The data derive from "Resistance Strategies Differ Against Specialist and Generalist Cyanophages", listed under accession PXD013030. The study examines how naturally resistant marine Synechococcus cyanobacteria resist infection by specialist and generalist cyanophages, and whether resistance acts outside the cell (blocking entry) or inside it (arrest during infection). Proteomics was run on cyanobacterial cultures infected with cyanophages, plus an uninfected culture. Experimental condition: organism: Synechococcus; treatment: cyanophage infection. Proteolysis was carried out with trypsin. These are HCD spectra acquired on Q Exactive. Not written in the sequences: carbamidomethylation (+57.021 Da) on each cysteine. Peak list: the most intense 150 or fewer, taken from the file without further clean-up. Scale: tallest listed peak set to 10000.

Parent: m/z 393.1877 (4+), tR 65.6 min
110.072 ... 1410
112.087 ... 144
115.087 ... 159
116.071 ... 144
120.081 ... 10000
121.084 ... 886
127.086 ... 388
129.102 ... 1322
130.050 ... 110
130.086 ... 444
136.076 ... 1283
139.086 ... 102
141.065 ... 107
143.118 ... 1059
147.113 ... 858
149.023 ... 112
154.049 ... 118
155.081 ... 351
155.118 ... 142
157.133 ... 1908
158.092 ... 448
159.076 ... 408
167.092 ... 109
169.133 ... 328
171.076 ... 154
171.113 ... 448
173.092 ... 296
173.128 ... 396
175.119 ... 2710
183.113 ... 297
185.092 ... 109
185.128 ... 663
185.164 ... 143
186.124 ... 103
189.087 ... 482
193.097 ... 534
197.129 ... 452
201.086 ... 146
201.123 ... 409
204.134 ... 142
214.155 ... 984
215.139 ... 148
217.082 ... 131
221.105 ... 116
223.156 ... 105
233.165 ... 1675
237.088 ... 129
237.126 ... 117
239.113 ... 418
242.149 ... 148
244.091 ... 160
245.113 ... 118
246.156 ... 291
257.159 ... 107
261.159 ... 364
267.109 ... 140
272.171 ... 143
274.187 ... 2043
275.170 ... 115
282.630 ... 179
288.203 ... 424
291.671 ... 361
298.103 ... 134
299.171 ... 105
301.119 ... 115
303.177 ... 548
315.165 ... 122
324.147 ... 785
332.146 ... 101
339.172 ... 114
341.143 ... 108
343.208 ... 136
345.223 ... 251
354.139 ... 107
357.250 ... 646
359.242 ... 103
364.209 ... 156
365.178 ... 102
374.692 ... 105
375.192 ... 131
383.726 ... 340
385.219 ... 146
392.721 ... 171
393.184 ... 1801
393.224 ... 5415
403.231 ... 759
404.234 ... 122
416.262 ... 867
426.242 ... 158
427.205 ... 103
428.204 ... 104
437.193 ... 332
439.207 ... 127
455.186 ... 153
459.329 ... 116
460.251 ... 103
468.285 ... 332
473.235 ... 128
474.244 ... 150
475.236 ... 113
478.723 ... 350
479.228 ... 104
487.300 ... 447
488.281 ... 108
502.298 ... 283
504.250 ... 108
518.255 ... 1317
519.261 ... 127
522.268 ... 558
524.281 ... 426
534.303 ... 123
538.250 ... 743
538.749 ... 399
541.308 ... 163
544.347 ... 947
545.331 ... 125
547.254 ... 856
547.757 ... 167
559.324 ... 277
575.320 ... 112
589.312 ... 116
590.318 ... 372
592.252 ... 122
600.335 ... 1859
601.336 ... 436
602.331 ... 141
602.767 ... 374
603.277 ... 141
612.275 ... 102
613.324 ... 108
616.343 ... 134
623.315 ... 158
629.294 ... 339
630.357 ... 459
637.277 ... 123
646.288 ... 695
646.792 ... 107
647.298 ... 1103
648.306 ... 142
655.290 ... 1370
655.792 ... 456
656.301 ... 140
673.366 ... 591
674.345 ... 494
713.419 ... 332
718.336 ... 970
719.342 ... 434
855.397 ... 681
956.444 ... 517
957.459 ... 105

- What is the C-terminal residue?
  R = arginine.

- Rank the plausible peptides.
  FLSEHTHAEDEVR - confident, 99%

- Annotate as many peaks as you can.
  120.081 [immonium F] | 175.119 [y1] | 274.187 [y2] | 393.184 [precursor++++] | 233.165 [a2] | 110.072 [immonium H] | 655.290 [y11++] | 518.255 [y4] | 647.298 [y5] | 718.336 [y6] | 121.084 [immonium F isotope] | 547.254 [y9++] | 403.231 [y3] | 538.250 [y9-H2O++] | 646.288 [y11-H2O++] | 855.397 [y7] | 956.444 [y8] | 189.087 [int. SE-CO] | 655.792 [y11++ isotope] | 158.092 [y1-NH3] | 719.342 [y6 isotope] | 239.113 [int. HT] | 201.123 [int. LS] | 538.749 [y9-H2O++ isotope] | 173.128 [int. LS-CO] | 602.767 [y10-H2O++] | 261.159 [b2] | 478.723 [y8++] | 629.294 [y5-H2O] | 437.193 [y11+++] | 183.113 [int. LS-H2O] | 173.092 [int. AE-CO] | 547.757 [y9++ isotope] | 455.186 [int. SEHT] | 201.086 [int. AE] | 385.219 [y3-H2O] | 112.087 [immonium R-NH3] | 648.306 [y5 isotope] | 267.109 [int. EH] | 217.082 [int. SE] | 519.261 [y4 isotope] | 404.234 [y3 isotope] | 221.105 [int. HT-H2O] | 646.792 [y11-H2O++ isotope] | 257.159 [y2-NH3] | 354.139 [int. SEH] | 479.228 [y8++ isotope] | 428.204 [y7++]

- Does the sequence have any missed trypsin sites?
  Missed cleavages: none.

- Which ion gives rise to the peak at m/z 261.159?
  The signal at m/z 261.159 is annotated b2: the first 2 residues (FL), charge 1+.